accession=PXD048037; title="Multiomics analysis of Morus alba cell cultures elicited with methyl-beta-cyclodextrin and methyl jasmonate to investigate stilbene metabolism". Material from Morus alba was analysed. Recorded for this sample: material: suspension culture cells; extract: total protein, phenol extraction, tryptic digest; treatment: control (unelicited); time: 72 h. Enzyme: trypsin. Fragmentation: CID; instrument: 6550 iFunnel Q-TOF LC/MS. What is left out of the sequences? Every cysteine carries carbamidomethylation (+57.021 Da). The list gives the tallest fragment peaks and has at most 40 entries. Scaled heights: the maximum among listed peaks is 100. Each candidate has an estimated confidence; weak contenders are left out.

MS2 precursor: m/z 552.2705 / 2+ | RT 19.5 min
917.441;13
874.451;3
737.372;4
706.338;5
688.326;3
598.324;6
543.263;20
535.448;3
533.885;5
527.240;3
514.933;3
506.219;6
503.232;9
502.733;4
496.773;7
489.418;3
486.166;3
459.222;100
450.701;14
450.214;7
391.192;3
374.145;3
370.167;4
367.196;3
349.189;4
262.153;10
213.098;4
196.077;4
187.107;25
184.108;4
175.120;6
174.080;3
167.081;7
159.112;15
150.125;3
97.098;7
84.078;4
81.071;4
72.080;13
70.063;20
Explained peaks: P immonium = 70.063 | V immonium = 72.080 | a2 = 159.112 | y1 = 175.120 | b2 = 187.107 | y2 = 262.153 | y3 = 391.192 | y8-H2O++ = 450.214 | y8-NH3++ = 450.701 | y8++ = 459.222 | y9++ = 502.733 | y4 = 506.219 | p-H2O++ = 543.263 | b6 = 598.324 | y6-H2O = 688.326 | y6 = 706.338 | y8 = 917.441
Best hit: VSPNSLDESR
Posterior probability: 99%
Error: +0.9 ppm; Intensity explained: 73%; Bond coverage: 7 of 9; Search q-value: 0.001; Protein match: UspA domain-containing protein (L484_023651, W9RS34); Protein positions: 40-49; Neutral mass: 1102.526 Da; Stretches of unproven order: P3-N4, S5-L6